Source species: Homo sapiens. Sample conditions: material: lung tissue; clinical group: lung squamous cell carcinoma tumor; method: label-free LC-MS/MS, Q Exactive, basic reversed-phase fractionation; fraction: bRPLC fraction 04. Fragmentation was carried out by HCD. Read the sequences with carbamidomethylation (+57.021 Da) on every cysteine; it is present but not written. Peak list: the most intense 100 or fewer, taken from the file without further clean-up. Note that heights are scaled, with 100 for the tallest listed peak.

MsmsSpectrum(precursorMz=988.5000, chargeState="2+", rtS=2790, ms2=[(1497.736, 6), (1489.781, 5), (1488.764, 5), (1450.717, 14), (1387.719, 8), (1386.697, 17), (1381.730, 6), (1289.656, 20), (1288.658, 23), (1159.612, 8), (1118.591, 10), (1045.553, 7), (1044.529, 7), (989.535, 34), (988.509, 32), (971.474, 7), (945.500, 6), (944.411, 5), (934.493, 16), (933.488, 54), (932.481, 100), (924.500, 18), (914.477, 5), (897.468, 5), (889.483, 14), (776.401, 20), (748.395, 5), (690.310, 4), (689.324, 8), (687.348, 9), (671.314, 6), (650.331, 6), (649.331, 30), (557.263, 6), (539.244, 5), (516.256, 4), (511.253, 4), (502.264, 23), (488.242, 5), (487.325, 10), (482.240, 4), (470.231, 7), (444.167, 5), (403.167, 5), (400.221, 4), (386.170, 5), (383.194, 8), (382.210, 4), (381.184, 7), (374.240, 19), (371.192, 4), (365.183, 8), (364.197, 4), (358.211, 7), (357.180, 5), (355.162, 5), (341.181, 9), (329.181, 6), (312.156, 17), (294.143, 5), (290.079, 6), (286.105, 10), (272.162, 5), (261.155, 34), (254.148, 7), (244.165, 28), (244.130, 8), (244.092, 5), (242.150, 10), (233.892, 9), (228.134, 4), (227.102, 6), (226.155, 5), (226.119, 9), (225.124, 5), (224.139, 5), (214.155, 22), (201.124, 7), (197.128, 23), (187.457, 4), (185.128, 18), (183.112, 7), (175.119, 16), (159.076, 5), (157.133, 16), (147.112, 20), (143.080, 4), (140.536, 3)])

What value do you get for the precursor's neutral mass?
M = (m/z − 1.00728) × 2 = 1974.985 Da.

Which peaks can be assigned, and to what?
147.112 -> y1 +K, 244.165 -> y2 +P, 358.211 -> y3 +N, 502.264 -> y5 +GS, 649.331 -> y6 +F, 748.395 -> y7 +V, 932.481 -> y9 +PS, 1045.553 -> y10 +L, 1159.612 -> y11 +N, 1288.658 -> y12 +E, 1488.764 -> y14 +SI, 185.128 -> b2 +AL, 272.162 -> b3 +S, 488.242 -> b5 +SE, 1044.529 -> b10, 226.155 -> y2-H2O, 914.477 -> y9-H2O, 254.148 -> b3-H2O, 341.181 -> b4-H2O, 470.231 -> b5-H2O, 557.263 -> b6-H2O, 157.133 -> a2, 988.509 -> parent^2+, 183.112 -> int LS-H2O, 201.124 -> int LS, 228.134 -> int NL, 244.092 -> int EN, 357.180 -> int IEN, 650.331 -> y6 isotope, 933.488 -> y9 isotope, 934.493 -> y9 2nd isotope, 1289.656 -> y12 isotope

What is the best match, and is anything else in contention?
ALSSESIENLPSVFGSNPK, 0.99

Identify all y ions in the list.
y1, y2, y3, y5, y6, y7, y9, y10, y11, y12 and y14.

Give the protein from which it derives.
Golgi-specific brefeldin A-resistance guanine nucleotide exchange factor 1 (GBF1, Q92538), residues 987 to 1005.

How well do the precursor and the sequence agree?
Taking 988.5022 as the calculated m/z, the error equals -2.2 ppm.

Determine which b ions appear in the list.
b2, b3, b5 and b10.